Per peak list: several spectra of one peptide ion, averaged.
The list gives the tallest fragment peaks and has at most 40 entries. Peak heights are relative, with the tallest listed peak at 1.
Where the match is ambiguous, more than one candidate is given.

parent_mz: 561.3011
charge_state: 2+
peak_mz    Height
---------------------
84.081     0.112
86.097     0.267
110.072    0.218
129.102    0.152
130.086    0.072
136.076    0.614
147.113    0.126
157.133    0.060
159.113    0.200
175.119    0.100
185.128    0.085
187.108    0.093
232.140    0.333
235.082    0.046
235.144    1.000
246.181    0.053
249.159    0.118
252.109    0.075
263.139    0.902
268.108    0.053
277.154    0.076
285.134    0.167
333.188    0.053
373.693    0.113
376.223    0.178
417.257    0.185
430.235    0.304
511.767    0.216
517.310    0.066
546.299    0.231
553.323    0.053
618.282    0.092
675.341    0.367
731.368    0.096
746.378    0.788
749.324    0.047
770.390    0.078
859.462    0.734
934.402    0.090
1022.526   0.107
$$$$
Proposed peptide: VYLAEEGGRK
Match confidence: very strong, 99%
Calculated mass: 1120.5877 Da
Share of listed intensity explained: 78%
Backbone bonds with an ion: 7 of 9
Source protein: Protease 7 (ompT, P09169)
Protein positions: 49-58
Taxon: Escherichia coli
Stretches of unproven order: G7-R9
Interpreted peaks:
235.144	a2
263.139	b2
746.378	y7
859.462	y8
136.076	immonium Y
675.341	y6
430.235	y8²⁺
86.097	immonium L/I
546.299	y5
511.767	y9²⁺
417.257	y4
376.223	b3
129.102	y1-H2O
147.113	y1
249.159	internal YL-CO
373.693	y7²⁺
84.081	immonium K-NH3
1022.526	y9
185.128	internal LA
277.154	internal YL
130.086	y1-NH3
157.133	internal LA-CO

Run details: Taxon: Escherichia coli. Fragmentation technique: HCD.